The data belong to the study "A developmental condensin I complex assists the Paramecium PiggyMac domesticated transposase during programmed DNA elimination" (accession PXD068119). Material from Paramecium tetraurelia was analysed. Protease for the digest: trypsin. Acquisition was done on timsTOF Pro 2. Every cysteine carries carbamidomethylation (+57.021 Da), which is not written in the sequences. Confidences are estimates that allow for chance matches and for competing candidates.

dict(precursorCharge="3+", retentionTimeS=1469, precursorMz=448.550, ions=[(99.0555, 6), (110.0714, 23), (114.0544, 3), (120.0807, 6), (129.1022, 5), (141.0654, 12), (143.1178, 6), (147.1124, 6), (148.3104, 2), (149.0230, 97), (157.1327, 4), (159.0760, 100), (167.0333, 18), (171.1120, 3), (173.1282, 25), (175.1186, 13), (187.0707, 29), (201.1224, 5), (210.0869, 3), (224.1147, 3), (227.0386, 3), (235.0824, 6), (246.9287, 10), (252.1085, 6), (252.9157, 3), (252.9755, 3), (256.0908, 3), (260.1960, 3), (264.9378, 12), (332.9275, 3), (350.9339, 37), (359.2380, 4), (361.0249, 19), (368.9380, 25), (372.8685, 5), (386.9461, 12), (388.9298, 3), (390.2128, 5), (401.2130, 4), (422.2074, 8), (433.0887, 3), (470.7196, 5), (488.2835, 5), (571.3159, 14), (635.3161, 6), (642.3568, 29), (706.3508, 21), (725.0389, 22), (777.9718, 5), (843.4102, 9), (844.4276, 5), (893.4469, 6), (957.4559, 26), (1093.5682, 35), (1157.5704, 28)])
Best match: DASINHAM(+15.99)EALR
Estimated probability: 99%
Intensity explained: 48%; Source protein: Chromosome undetermined scaffold_11, whole genome shotgun sequence (GSPATT00001149001, A0BIC4); Location: 142-153; Species: Paramecium tetraurelia; Observed mass: 1342.628 Da; Order taken from the database: D1-A2, S3-I4, A10-L11
Identified fragments:
  159.0760 a2
  1093.5682 y10-CH4SO
  187.0707 b2
  642.3568 y6-CH4SO
  1157.5704 y10
  957.4559 y8
  110.0714 H immonium
  706.3508 y6
  571.3159 y5-CH4SO
  175.1186 y1
  843.4102 y7
  422.2074 y7^2+
  635.3161 y5
  470.7196 y8-NH3^2+
  488.2835 y4
  390.2128 y7-CH4SO^2+
  359.2380 y3
  256.0908 b3-H2O